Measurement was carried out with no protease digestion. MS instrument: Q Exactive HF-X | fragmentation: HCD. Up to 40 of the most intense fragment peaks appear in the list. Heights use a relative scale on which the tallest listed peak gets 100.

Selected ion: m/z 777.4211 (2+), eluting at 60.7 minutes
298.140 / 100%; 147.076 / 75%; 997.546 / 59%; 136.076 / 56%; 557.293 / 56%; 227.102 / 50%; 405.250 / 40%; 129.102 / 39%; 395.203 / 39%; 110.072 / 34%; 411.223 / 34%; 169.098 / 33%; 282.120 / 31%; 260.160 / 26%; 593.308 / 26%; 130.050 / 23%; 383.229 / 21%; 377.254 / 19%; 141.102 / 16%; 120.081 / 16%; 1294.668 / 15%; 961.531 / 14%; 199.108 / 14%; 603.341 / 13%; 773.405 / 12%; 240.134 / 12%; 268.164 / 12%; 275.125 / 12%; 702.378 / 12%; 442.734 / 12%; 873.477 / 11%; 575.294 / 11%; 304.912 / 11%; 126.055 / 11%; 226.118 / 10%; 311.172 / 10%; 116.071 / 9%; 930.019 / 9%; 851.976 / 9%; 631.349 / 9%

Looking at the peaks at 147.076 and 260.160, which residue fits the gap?
Observed difference: 113.084. Matching residue: leucine or isoleucine (L/I). Residue mass: 113.084.

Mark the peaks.
110.072 = immonium H, 130.050 = y1-NH3, 147.076 = y1, 199.108 = int PT, 227.102 = int PE, 260.160 = y2, 282.120 = b3, 298.140 = int PEA, 395.203 = b4, 405.250 = int PPPI, 411.223 = int IPEA, 442.734 = b9^2, 557.293 = y5, 575.294 = b6-H2O, 593.308 = b6, 631.349 = int PPPIPE, 961.531 = y9, 997.546 = b10, 1294.668 = b13

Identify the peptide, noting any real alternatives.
{"GSHLPTPPPIPEAIQ": 0.99}